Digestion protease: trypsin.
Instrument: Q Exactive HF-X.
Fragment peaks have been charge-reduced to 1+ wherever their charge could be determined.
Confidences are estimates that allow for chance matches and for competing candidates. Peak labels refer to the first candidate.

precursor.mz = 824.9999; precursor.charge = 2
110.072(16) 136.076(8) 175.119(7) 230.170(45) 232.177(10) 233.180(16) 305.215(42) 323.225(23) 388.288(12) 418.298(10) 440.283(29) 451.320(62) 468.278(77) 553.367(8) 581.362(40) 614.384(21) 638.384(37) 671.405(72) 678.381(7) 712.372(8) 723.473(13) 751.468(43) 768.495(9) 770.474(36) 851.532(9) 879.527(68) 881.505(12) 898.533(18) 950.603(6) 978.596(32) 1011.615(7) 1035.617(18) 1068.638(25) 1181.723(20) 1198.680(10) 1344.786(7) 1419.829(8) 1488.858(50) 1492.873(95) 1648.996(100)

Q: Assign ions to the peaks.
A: 136.076 = immonium Y | 305.215 = intact tag | 440.283 = a1 | 451.320 = y1 | 468.278 = b1 | 553.367 = a2 | 581.362 = b2 | 614.384 = y2 | 638.384 = b3 | 671.405 = y3 | 723.473 = a4 | 751.468 = b4 | 770.474 = y4 | 851.532 = a5 | 879.527 = b5 | 881.505 = y5-NH3 | 898.533 = y5 | 950.603 = a6 | 978.596 = b6 | 1011.615 = y6 | 1035.617 = b7 | 1068.638 = y7 | 1181.723 = y8 | 1198.680 = b8 | 1648.996 = parent

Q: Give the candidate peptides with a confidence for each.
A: [TMTpro]-YLGLQVGYK[TMTpro], probability 99%

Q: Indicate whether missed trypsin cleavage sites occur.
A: Missed sites: 0.